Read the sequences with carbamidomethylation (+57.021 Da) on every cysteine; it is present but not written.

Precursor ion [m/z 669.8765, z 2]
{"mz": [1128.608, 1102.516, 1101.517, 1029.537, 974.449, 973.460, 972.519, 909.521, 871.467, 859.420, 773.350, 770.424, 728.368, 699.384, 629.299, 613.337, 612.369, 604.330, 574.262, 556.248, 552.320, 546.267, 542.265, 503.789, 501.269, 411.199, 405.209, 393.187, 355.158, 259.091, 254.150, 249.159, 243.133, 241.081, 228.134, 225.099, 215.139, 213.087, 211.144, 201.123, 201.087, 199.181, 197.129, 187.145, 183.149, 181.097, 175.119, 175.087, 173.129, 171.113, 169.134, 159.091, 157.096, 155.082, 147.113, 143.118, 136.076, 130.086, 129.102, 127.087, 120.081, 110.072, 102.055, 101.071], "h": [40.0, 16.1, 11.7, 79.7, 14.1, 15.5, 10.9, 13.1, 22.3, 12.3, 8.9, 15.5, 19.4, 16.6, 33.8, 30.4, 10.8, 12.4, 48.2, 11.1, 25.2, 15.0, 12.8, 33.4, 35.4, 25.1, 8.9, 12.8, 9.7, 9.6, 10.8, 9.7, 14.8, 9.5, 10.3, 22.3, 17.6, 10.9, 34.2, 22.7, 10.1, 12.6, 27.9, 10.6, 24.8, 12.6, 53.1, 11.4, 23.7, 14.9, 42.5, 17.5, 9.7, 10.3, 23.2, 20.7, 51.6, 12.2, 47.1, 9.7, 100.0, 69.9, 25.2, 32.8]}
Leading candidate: LPVGTTATLYFR
Reliability: near certain, 99%
Other possibilities: n/a
Modified residues: none | Chemical formula: C63H99N15O17 | Calculated mass: 1337.7343 Da | Intensity explained: 34% | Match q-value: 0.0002 | Protein: Very-long-chain enoyl-CoA reductase (TECR, Q9NZ01) | Protein positions: 68-79 | Protein's organism: Homo sapiens
Peak labels: 120.08 = imm F, 136.08 = imm Y, 175.12 = y1, 183.15 = a2, 211.14 = b2, 254.15 = internal PVG, 604.33 = y11-H2O 2+, 613.34 = y11 2+, 699.38 = y5, 770.42 = y6, 871.47 = y7, 972.52 = y8, 1029.54 = y9, 1128.61 = y10

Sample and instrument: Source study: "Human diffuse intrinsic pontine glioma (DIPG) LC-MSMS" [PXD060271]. The sample analysed here came from Homo sapiens. Recorded for this sample: material: cells; extract: anti-Flag immunoprecipitation. The proteins had been digested by trypsin. Data were collected with HCD fragmentation on Q Exactive HF.